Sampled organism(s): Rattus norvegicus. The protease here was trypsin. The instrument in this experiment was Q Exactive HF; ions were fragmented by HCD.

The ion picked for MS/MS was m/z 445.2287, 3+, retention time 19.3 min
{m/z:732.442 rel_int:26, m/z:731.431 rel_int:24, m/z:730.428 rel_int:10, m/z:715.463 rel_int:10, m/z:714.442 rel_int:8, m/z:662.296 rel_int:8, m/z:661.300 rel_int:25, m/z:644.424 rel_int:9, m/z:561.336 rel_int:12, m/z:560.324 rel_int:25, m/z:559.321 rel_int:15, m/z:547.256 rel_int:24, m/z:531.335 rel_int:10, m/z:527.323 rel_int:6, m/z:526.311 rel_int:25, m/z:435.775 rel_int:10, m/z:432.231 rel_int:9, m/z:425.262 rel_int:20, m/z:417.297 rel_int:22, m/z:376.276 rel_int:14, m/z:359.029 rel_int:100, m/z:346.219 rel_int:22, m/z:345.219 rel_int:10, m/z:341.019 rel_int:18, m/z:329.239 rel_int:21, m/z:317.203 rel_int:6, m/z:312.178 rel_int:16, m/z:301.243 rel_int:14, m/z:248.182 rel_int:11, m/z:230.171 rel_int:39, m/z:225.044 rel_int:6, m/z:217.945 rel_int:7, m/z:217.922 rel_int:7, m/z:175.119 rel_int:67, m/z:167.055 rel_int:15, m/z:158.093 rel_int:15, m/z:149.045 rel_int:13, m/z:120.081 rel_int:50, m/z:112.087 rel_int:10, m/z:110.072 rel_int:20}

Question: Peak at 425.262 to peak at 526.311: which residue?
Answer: The gap amounts to 101.049; the matching residue is threonine (T) at residue mass 101.048.

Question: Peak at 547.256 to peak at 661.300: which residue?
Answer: gap=114.044; residue=asparagine (N); residue mass=114.043

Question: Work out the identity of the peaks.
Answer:
175.119  y1
312.178  y2
425.262  y3
526.311  y4
317.203  b1
432.231  b2
547.256  b3
661.300  b4
158.093  y1-NH3
110.072  immonium H
112.087  immonium R-NH3
120.081  immonium F
230.171  intact tag

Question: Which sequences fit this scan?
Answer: (tmt)-SDDNFTIHR
Confidence in the match: 99%

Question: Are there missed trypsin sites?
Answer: Count: 0.

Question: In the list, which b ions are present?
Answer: b1, b2, b3 and b4.

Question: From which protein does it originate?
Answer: von Willebrand factor A domain-containing protein 5A (Vwa5al1, D4A1U8), residues 656 to 664.